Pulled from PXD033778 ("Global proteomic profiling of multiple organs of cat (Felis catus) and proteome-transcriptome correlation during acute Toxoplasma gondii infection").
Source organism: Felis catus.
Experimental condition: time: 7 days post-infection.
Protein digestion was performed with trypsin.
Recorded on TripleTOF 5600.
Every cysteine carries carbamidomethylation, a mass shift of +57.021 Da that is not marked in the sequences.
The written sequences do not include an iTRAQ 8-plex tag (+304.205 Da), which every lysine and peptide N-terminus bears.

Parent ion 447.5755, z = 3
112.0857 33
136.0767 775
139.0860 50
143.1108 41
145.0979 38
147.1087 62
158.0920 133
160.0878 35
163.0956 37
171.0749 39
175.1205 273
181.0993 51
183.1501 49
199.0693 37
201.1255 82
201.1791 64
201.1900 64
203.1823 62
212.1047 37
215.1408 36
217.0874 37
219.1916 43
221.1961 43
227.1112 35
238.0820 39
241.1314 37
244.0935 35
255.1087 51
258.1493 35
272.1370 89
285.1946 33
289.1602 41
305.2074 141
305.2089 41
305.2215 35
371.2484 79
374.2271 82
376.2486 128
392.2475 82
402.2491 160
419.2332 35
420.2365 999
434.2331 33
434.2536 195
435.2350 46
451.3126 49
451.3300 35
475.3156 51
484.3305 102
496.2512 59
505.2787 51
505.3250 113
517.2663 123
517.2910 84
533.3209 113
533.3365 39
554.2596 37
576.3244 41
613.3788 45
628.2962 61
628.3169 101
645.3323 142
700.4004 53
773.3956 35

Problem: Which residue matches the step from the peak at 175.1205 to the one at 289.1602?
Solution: A gap of 114.0397 fits asparagine (N), residue mass 114.0429.

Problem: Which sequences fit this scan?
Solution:
1. DIYQDLNR - 99%

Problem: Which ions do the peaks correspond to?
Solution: 112.09 [imm(R-NH3)] | 136.08 [imm(Y)] | 158.09 [y1-NH3] | 175.12 [y1] | 244.09 [int QD] | 272.14 [y2-NH3] | 289.16 [y2] | 305.21 [cleaved tag] | 392.25 [a1] | 402.25 [y3] | 420.24 [b1] | 505.33 [a2] | 517.27 [y4] | 533.32 [b2] | 628.30 [y5-NH3] | 645.33 [y5]